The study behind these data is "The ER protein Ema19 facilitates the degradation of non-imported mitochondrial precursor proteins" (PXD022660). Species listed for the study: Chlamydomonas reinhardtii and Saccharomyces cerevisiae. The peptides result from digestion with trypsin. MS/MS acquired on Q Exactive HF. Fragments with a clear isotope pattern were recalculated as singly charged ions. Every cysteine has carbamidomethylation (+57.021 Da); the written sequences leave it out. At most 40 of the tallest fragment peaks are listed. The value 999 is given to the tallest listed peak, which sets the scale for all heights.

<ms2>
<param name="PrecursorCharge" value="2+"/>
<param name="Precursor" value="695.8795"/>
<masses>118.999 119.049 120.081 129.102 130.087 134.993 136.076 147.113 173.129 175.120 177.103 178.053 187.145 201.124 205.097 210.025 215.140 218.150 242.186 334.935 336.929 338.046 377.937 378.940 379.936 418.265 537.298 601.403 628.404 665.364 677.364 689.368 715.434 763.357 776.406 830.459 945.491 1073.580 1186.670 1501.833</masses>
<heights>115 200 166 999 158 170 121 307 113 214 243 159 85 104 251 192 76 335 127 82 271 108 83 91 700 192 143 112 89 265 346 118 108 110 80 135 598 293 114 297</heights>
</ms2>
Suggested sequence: GFLKDDSPISIAK
Est. probability: 0.99
PTMs: none
Elemental formula: C63H103N15O20
Calculated monoisotopic mass: 1389.7504 Da
Error: -4.3 ppm
Share of listed intensity explained: 51%
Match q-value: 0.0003
Protein match: ADP-ribosylation factor guanine nucleotide-exchange factor SEC7 (SEC7, P11075)
Protein's organism: Saccharomyces cerevisiae
Neutral mass: 1389.744 Da
Marked peaks: imm F (120.081) | y1-H2O (129.102) | y1-NH3 (130.087) | y1 (147.113) | a2 (177.103) | y2-NH3 (201.124) | b2 (205.097) | y2 (218.150) | y4 (418.265) | y10++ (537.298) | y6 (628.404) | y7 (715.434) | b7 (763.357) | y8 (830.459) | y9 (945.491) | y10 (1073.580) | y11 (1186.670)